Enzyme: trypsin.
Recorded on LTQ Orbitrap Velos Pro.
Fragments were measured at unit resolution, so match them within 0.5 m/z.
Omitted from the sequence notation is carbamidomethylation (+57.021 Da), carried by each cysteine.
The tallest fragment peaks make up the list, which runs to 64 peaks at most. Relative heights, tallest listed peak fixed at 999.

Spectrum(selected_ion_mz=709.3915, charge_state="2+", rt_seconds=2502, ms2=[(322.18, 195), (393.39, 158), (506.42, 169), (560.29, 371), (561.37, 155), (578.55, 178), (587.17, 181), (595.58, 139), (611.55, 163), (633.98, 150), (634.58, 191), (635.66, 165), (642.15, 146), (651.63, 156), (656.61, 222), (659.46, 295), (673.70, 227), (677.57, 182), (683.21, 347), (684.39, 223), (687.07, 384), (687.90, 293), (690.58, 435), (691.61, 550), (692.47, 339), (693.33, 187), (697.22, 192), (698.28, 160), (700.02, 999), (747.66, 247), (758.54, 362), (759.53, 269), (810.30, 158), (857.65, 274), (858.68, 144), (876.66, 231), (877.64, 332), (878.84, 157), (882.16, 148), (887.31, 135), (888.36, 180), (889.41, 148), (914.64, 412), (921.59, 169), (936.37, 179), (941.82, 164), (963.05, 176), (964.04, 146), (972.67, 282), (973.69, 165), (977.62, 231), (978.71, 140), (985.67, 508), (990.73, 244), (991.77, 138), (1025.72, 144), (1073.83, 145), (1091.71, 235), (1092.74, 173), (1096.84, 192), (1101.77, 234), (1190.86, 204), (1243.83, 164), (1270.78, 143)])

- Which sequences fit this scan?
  {"INVNTELQLAFR": "99%"}

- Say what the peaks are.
  precursor-H2O++: 700.02
y6+: 747.66
y9+: 1091.71
y8+: 977.62
y7+: 876.66
y10+: 1190.86
y2+: 322.18
b10+: 1096.84
y5+: 634.58
y9+ 13C: 1092.74
y4+: 506.42
b11+: 1243.83
y3+: 393.39
b9+: 1025.72
y8+ 13C: 978.71

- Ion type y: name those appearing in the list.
  y2, y3, y4, y5, y6, y7, y8, y9 and y10.

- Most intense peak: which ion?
  For m/z 700.02, the assignment is precursor-H2O++: the whole peptide after loss of water.